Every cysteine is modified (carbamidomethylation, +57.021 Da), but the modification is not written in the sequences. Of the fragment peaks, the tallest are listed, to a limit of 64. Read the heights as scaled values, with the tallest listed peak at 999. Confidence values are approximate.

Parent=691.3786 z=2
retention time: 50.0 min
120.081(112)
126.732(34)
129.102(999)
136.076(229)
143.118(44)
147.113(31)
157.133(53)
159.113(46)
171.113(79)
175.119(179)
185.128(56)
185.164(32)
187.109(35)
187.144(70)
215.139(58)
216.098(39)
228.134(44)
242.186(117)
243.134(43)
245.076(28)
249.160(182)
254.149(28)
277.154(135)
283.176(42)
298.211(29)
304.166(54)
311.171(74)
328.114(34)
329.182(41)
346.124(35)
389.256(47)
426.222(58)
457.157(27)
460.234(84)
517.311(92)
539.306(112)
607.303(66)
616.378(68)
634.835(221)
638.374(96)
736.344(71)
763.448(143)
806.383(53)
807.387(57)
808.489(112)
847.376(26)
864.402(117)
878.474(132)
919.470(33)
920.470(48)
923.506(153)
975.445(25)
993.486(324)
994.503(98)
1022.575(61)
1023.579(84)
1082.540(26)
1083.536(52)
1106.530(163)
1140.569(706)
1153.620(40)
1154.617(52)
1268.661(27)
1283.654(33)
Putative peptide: IKFDDFVSAAIR (very strong, 99%)
Molecular formula: C64H100N16O18
Share of listed intensity explained: 29%
Backbone bonds with an ion: 8 of 11
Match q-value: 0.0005
Measured neutral mass: 1380.743 Da
Fragment matches:
- imm. F, 120.08
- y1+, 175.12
- b2+, 242.19
- VSAA internal, 329.18
- b3+, 389.26
- y5+, 517.31
- y6+, 616.38
- y11++, 634.84
- y7+, 763.45
- y8+, 878.47
- y10+, 1140.57
- y11+, 1268.66

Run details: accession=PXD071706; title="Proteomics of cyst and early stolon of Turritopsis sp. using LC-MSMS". Cysts and early stolons lysed, reduced/alkylated, proteolytically digested and cleaned up; label-free LC-MS/MS on an Orbitrap instrument; data processed in Proteome Discoverer. Recorded for this sample: organism: Turritopsis sp; material: cyst; treatment: mechanical injury. Proteins were digested with trypsin. MS/MS on LTQ Orbitrap, fragmentation by HCD.